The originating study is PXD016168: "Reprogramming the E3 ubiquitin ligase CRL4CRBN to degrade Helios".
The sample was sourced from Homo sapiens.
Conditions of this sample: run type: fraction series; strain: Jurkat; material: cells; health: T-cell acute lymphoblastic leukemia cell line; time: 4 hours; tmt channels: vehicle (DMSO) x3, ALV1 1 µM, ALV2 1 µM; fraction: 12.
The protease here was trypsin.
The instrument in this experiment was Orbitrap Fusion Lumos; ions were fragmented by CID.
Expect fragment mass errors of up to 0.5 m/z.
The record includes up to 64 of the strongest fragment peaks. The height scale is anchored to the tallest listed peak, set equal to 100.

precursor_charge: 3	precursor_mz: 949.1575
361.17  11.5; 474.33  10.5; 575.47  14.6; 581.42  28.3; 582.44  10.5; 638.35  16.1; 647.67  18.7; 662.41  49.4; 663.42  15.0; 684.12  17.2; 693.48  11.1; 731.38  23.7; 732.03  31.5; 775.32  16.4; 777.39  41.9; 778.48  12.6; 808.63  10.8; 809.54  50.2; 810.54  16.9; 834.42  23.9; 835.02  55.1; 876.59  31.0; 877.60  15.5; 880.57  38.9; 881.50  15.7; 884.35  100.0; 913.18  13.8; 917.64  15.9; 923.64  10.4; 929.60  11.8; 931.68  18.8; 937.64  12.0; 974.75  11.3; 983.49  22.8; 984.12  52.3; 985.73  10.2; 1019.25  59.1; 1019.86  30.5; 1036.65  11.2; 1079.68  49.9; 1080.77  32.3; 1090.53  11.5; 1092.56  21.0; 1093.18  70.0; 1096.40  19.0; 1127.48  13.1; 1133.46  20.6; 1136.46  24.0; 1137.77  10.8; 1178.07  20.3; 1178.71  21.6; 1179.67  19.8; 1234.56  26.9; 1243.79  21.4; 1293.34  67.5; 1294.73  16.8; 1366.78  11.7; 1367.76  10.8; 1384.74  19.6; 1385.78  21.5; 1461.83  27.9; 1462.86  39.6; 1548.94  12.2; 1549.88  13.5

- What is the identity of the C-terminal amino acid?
  That is arginine (R).

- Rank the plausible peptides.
  1. (+229.16)-HTLPVVC(+57.02)TC(+57.02)SPADVQAAFSTIVSR | 99%

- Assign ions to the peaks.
  361.17 → y3
474.33 → y4
575.47 → y5
581.42 → b3
582.44 → b3 M+1
638.35 → y12-H2O^2+
647.67 → y12^2+
662.41 → y6
663.42 → y6 M+1
731.38 → y14^2+
775.32 → y15^2+
777.39 → b12^2+ or b5
809.54 → y7
810.54 → y7 M+1
834.42 → b13^2+
876.59 → b6
877.60 → b6 M+1
880.57 → y8
881.50 → y8 M+1
884.35 → b14^2+
974.75 → b16-H2O^2+
983.49 → b16^2+
985.73 → y18^2+
1019.25 → b17^2+
1036.65 → b7
1079.68 → y10
1080.77 → y10 M+1
1092.56 → b18^2+
1133.46 → y21^2+
1136.46 → b19^2+
1137.77 → b8
1178.71 → y11
1179.67 → y11 M+1
1366.78 → b10-H2O
1367.76 → b10-H2O M+1
1384.74 → b10
1461.83 → y14
1548.94 → y15
1549.88 → y15 M+1

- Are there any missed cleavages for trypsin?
  None were missed.

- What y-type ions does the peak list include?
  y3, y4, y5, y6, y7, y8, y10, y11, y12, y14, y15, y18 and y21.